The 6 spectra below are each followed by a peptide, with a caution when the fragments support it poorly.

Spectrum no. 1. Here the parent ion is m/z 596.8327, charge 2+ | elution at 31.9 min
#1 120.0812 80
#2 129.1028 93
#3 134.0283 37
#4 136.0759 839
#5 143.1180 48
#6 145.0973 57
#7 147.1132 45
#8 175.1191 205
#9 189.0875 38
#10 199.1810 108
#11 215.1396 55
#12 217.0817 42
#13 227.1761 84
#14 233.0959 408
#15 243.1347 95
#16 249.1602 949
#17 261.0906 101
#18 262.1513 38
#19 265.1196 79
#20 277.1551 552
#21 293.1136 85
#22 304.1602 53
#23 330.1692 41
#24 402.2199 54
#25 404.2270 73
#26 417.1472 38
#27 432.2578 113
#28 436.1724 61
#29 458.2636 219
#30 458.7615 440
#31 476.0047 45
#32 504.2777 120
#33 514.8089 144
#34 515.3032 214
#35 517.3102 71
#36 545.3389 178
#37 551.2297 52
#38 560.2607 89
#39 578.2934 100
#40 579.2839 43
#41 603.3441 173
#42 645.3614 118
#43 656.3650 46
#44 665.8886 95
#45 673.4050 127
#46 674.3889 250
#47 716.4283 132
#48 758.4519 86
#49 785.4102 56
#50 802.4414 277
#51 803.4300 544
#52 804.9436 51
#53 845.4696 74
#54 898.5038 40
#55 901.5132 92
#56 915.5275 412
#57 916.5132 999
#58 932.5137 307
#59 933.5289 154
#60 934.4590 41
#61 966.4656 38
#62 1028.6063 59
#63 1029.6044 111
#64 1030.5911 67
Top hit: YLLEQ(+0.98)LKER 98%
Calculated monoisotopic mass: 1191.6499 Da; Source protein: Cyclic GMP-AMP synthase (CGAS, Q8N884)
Annotated peaks: {"916.5132": "y7", "249.1602": "a2", "136.0759": "imm. Y", "277.1551": "b2", "803.4300": "y6", "458.7615": "y7^2", "674.3889": "y5", "515.3032": "y8^2", "175.1191": "y1", "545.3389": "y4", "432.2578": "y3", "1029.6044": "y8", "199.1810": "int LL-CO", "243.1347": "int LE", "227.1761": "int LL", "785.4102": "y6-H2O", "215.1396": "int LE-CO", "402.2199": "y6^2", "304.1602": "y2", "656.3650": "y5-H2O", "898.5038": "y7-H2O"}

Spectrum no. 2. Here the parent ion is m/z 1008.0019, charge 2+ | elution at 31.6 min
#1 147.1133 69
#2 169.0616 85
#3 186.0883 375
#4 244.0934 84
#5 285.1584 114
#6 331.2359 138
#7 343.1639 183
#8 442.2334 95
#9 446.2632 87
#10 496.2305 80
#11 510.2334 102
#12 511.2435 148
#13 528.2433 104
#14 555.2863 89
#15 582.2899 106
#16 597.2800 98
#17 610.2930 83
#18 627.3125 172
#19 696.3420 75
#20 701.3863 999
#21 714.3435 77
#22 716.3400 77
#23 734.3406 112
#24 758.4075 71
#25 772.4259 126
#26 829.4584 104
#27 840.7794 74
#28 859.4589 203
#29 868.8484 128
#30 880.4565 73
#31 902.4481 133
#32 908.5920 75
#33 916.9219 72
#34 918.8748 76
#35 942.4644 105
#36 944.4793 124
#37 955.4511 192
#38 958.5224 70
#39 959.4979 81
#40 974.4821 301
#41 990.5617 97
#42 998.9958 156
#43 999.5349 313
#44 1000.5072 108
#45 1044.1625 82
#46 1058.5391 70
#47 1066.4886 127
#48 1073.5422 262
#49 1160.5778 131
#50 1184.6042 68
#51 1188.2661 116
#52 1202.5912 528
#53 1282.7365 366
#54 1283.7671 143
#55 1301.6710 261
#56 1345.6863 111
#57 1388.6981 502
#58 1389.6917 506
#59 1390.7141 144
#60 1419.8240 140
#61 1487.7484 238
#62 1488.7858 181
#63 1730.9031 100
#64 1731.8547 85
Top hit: GQVGGQ(+0.98)VSVEVDSAPGTDLAK 65%; or something else 35%
Annotated peaks: {"701.3863": "y7", "1202.5912": "y12", "1389.6917": "y14+i", "1388.6981": "y14", "186.0883": "b2", "974.4821": "y10", "1073.5422": "y11", "1301.6710": "y13", "1487.7484": "y15", "859.4589": "y9", "343.1639": "int VGGQ(+0.98)", "627.3125": "b7", "998.9958": "prec-H2O^2", "331.2359": "y3", "772.4259": "y8", "285.1584": "b3", "942.4644": "b10", "528.2433": "b6", "510.2334": "b6-H2O", "446.2632": "y4", "169.0616": "b2-NH3", "244.0934": "int GGQ(+0.98)", "610.2930": "b7-NH3", "714.3435": "b8", "696.3420": "b8-H2O", "147.1133": "y1"}

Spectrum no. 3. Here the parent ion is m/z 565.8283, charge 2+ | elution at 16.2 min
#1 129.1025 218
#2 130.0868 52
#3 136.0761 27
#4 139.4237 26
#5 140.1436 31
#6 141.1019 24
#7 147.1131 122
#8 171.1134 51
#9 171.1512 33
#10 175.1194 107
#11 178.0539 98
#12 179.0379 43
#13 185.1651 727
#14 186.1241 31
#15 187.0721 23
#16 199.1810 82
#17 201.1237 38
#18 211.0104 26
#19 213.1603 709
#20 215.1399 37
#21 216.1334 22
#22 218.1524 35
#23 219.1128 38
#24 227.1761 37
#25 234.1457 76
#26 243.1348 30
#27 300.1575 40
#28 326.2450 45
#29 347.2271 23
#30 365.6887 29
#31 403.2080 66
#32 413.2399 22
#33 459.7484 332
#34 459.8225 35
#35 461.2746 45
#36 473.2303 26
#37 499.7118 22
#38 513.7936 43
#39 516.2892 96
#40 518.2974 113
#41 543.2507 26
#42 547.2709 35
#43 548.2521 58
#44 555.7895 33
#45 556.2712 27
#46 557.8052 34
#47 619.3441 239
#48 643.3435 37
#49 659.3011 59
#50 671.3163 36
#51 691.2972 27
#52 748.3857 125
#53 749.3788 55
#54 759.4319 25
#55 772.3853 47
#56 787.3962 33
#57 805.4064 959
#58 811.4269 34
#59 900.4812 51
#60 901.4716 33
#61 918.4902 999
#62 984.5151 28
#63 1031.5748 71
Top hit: VLLGETGK(+57.02)EK 55%; or VLLGETGKE(+57.02)K 20%; or something else 25%
Annotated peaks (best match): {"918.4902": "y8", "805.4064": "y7", "185.1651": "a2", "213.1603": "b2", "459.7484": "y8^2", "619.3441": "y5", "129.1025": "y1-H2O", "748.3857": "y6", "147.1131": "y1", "518.2974": "y4", "516.2892": "y9^2", "199.1810": "int LL-CO", "1031.5748": "y9", "403.2080": "y7^2", "130.0868": "y1-NH3", "171.1134": "int LG", "900.4812": "y8-H2O", "326.2450": "b3", "461.2746": "y3", "300.1575": "int LGE", "227.1761": "int LL", "901.4716": "y8-NH3", "787.3962": "y7-H2O", "365.6887": "y6-H2O^2", "187.0721": "int GE", "413.2399": "int LLGE"}

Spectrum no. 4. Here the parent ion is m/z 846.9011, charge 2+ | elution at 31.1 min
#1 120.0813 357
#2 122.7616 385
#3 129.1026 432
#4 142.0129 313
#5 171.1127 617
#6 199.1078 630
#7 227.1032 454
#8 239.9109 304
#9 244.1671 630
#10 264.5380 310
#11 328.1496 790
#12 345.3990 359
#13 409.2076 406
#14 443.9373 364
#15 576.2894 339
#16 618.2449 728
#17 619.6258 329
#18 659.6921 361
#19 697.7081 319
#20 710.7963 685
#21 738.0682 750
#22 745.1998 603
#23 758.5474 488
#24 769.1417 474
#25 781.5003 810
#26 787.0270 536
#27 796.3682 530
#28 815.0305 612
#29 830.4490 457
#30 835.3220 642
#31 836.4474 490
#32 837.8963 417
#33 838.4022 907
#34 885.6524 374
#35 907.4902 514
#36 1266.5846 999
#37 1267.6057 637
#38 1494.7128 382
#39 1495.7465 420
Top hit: TPEVDDEALEK(+57.02)FDK 55%; or TPEVDDEALE(+57.02)KFDK 15%; or something else 30%
Annotated peaks (best match): {"1266.5846": "y10", "328.1496": "b3", "199.1078": "b2", "171.1127": "a2", "796.3682": "y13^2", "907.4902": "y7", "836.4474": "y6", "129.1026": "y1-H2O", "837.8963": "prec-H2O^2", "409.2076": "y3", "1494.7128": "y12", "120.0813": "imm. F", "576.2894": "y9^2"}

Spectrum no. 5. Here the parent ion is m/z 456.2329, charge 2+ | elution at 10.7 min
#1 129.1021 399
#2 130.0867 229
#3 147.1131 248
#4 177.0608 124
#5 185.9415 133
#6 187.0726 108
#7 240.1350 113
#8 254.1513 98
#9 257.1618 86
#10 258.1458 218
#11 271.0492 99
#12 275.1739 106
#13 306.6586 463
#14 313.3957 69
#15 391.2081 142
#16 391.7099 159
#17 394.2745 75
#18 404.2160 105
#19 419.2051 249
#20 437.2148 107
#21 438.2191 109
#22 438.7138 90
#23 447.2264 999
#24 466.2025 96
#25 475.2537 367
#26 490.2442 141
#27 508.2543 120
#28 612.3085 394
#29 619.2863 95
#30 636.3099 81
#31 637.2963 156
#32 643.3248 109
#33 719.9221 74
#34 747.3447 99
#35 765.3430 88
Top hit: EGIHAQ(+0.98)QK 99%
Calculated monoisotopic mass: 910.4508 Da; Source protein: Alpha-S1-casein (CSN1S1, P02662)
Annotated peaks: {"447.2264": "prec-H2O^2", "306.6586": "y5^2", "129.1021": "y1-H2O", "612.3085": "y5", "475.2537": "y4", "419.2051": "b4-H2O", "147.1131": "y1", "130.0867": "y1-NH3", "258.1458": "y2-NH3", "391.7099": "y7^2", "637.2963": "b6", "490.2442": "b5-H2O", "508.2543": "b5", "187.0726": "b2", "437.2148": "b4", "275.1739": "y2", "404.2160": "y3", "747.3447": "b7-H2O", "466.2025": "int HAQ(+0.98)Q", "619.2863": "b6-H2O", "765.3430": "b7", "257.1618": "y2-H2O"}

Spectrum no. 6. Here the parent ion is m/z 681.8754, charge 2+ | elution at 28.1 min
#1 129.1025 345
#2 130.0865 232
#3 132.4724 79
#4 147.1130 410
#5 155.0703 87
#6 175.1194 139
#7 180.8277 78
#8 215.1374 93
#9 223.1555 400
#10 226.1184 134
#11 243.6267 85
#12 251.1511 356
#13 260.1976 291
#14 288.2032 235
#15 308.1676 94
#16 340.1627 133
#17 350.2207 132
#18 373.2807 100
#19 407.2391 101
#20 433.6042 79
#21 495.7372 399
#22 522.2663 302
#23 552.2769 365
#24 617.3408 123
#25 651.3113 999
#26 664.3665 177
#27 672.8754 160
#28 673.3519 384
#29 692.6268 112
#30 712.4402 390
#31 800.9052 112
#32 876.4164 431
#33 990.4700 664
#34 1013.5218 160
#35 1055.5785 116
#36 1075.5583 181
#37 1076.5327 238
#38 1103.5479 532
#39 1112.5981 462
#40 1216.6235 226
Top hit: HLVD(+57.02)EPQNLIK 70%; or something else 30%
Annotated peaks: {"651.3113": "b5", "990.4700": "b8", "1103.5479": "b9", "1112.5981": "y9", "876.4164": "b7", "147.1130": "y1", "223.1555": "a2", "495.7372": "b8^2", "712.4402": "y6", "673.3519": "prec-NH3^2", "552.2769": "b9^2", "251.1511": "b2", "129.1025": "y1-H2O", "522.2663": "b4", "260.1976": "y2", "130.0865": "y1-NH3", "1216.6235": "b10", "1075.5583": "a9", "672.8754": "prec-H2O^2", "1013.5218": "y8", "226.1184": "int PQ", "340.1627": "int PQN", "350.2207": "b3", "373.2807": "y3"}

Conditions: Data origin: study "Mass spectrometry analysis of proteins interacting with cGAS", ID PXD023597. The origin of the sample is Homo sapiens. Recorded for this sample: strain: HEK293A; material: cell lysate immunoprecipitate; extract: S-protein agarose pull-down, SDS-PAGE gel slices, trypsin digest. The protease used was trypsin. Fragmentation was carried out by HCD, with LTQ Orbitrap Elite as the instrument.